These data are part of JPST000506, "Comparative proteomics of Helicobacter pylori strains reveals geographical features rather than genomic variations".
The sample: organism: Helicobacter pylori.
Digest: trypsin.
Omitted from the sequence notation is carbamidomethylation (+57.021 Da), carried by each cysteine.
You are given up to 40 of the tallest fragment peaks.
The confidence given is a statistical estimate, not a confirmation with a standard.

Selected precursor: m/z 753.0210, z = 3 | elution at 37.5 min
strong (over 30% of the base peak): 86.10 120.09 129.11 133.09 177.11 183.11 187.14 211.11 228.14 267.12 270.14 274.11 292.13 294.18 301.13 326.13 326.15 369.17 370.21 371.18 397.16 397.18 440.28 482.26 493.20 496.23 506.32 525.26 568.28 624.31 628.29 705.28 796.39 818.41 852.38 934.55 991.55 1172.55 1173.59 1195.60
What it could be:
1. (-17.03)-QVDAVMSNSFGFGGTNGVVIFK - strong, 90%
Mods: cyclisation to pyroglutamate on the N-terminus; Molecular formula: C102H153N25O31S; Precursor error: -21.0 ppm; Bond coverage: 7 of 21; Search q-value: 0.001; Observed mass: 2256.041 Da; Order not fixed by the main ion series: Q1-V2, M6-F12, G14-I20, F21-K22
Identified fragments:
y2	294.18
y9	934.55
y10	991.55
b2	211.11
b3	326.13
b4	397.16
b5	496.23
a2	183.11
a4	369.17